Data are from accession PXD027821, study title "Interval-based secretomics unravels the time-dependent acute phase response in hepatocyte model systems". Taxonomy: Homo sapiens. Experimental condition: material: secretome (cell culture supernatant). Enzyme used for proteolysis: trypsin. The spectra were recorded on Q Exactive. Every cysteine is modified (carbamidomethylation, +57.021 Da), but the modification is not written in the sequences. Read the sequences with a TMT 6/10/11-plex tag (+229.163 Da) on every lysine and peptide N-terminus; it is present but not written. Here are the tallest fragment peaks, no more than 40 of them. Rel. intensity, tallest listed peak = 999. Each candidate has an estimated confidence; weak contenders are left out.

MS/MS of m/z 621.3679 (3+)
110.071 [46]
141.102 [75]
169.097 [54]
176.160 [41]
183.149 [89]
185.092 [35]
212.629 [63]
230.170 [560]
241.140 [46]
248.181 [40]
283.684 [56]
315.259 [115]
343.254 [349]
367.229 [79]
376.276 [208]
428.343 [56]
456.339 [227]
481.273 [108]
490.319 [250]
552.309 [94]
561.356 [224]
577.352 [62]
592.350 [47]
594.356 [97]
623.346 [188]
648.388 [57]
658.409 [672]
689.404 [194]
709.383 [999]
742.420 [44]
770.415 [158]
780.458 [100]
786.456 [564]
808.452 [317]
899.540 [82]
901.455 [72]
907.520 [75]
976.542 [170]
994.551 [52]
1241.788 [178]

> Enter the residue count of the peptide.
It has 13 residues.

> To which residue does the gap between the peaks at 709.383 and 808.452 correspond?
Spacing 99.069 -> valine (V), residue mass 99.068.

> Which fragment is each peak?
ion	m/z
y(1)	376.276
y(2)	490.319
y(3)	561.356
y(4)	658.409
b(1)	367.229
b(2)	481.273
b(2)++	241.140
b(3)	594.356
b(4)	709.383
b(5)	808.452
b(6)	907.520
b(7)	994.551
b(7)-H2O	976.542
a(5)	780.458
internal-PA-CO	141.102
internal-PA	169.097
internal-SP	185.092
imm H	110.071
tag ion	230.170

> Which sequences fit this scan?
HNLDVVSPIPANK
Conf.: secure
Competing matches: -

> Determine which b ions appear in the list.
b1, b2, b3, b4, b5, b6 and b7.

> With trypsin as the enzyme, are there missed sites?
No missed sites.

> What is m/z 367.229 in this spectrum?
m/z 367.229 is identified as b(1), representing the first residue (H), charge 1+.